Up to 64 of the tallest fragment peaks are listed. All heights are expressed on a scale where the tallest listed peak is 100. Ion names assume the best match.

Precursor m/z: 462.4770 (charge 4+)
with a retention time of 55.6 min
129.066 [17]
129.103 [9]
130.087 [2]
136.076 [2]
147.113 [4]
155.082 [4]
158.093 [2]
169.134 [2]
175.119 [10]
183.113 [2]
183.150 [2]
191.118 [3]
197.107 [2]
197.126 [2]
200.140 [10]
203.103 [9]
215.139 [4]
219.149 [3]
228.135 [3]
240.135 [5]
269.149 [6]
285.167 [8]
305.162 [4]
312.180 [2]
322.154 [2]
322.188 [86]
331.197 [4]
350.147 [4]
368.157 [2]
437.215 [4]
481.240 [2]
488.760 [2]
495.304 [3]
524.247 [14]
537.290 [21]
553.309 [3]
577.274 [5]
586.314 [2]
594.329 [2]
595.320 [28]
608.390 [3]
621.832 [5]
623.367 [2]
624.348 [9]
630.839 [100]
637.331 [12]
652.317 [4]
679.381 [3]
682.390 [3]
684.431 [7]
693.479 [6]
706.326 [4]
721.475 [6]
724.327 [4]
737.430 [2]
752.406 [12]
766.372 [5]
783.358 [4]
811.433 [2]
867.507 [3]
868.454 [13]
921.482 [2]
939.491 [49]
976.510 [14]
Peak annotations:
* 175.119 = y1+
* 312.180 = y2+
* 537.290 = y4+
* 269.149 = y4++
* 652.317 = y5+
* 783.358 = y6+
* 368.157 = b3+
* 481.240 = b4+
* 724.327 = b6+
* 158.093 = y1-NH3+
* 350.147 = b3-H2O+
* 577.274 = b5-H2O+
* 203.103 = a2+
Match: ETHLNELNIMDPQHR
Probability: 90%
Alternative assignments: -
Share of listed intensity explained: 13%
Bond coverage: 8 of 14
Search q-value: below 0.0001
Taxon: Homo sapiens
Neutral mass: 1845.879 Da

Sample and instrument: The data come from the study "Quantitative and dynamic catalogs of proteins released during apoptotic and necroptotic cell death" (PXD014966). The sample is from Homo sapiens. Sample conditions: time: 3 h; method: label-free. Proteins were proteolysed with trypsin. The technique used to fragment the peptides was HCD.